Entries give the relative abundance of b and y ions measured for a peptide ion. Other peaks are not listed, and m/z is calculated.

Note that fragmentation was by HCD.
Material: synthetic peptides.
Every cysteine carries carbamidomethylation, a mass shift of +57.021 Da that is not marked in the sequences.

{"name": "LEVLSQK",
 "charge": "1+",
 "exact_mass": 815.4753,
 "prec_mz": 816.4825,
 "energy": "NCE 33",
 "mass": [147.113, 243.134, 275.171, 342.202, 362.203, 455.286, 475.287, 542.318, 574.356, 670.377, 703.398],
 "rel": [12, 100, 20, 92, 90, 15, 45, 10, 35, 4, 7],
 "annotation": ["y1+", "b2+", "y2+", "b3+", "y3+", "b4+", "y4+", "b5+", "y5+", "b6+", "y6+"]}

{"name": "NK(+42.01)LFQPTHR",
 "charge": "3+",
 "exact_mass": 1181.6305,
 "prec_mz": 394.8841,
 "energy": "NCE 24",
 "mass": [175.119, 255.643, 285.156, 312.178, 393.206, 398.240, 413.226, 449.748, 510.278, 534.801, 545.308, 638.337, 785.405],
 "rel": [9, 19, 39, 12, 12, 27, 10, 13, 100, 8, 15, 16, 5],
 "annotation": ["y1+", "y4++", "b2+", "y2+", "y6++", "b3+", "y3+", "y7++", "y4+", "y8++", "b4+", "y5+", "y6+"]}

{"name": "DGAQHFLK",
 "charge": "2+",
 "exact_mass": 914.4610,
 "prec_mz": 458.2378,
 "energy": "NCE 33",
 "mass": [147.113, 173.056, 244.093, 260.197, 336.695, 372.151, 372.214, 400.724, 407.265, 509.210, 544.324, 672.383, 743.420, 769.363, 800.441],
 "rel": [100, 25, 9, 24, 2, 2, 16, 48, 14, 8, 21, 13, 8, 11, 3],
 "annotation": ["y1+", "b2+", "b3+", "y2+", "y5++", "b4+", "y6++", "y7++", "y3+", "b5+", "y4+", "y5+", "y6+", "b7+", "y7+"]}

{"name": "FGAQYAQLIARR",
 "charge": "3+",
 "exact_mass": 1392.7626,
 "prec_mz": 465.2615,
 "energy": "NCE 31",
 "mass": [175.119, 205.097, 276.134, 378.746, 414.264, 495.796, 515.341, 559.825, 595.344, 623.854],
 "rel": [8, 18, 3, 1, 10, 31, 2, 26, 39, 100],
 "annotation": ["y1+", "b2+", "b3+", "y6++", "y7++", "y8++", "y4+", "y9++", "y10++", "y11++"]}